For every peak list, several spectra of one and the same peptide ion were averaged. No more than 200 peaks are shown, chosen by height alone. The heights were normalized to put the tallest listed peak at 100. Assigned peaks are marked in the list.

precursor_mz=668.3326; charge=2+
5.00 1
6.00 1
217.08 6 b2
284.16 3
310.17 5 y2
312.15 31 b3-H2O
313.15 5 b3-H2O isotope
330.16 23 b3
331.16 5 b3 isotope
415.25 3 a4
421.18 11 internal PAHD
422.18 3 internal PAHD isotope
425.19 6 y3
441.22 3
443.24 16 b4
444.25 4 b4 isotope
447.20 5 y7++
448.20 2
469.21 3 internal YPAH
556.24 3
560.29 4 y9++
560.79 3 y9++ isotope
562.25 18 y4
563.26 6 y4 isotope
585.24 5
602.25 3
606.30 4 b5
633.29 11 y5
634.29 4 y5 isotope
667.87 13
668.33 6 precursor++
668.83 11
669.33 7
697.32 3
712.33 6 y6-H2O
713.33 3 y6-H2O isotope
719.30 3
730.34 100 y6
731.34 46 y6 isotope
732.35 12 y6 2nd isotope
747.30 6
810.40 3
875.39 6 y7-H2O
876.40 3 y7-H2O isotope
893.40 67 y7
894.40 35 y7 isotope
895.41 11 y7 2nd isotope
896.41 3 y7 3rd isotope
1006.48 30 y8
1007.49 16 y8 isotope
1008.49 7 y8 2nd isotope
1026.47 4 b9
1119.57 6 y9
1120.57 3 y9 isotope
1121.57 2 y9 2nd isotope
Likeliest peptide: DTLLYPAHDYK (confident)
Chemical formula: C62H90N14O19
Theoretical neutral mass: 1334.6507 Da
Explained intensity: 89%
Residues whose order the peaks leave open: D1-T2, Y10-K11

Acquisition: Derived from Zea mays. MS2 fragmentation method: CID.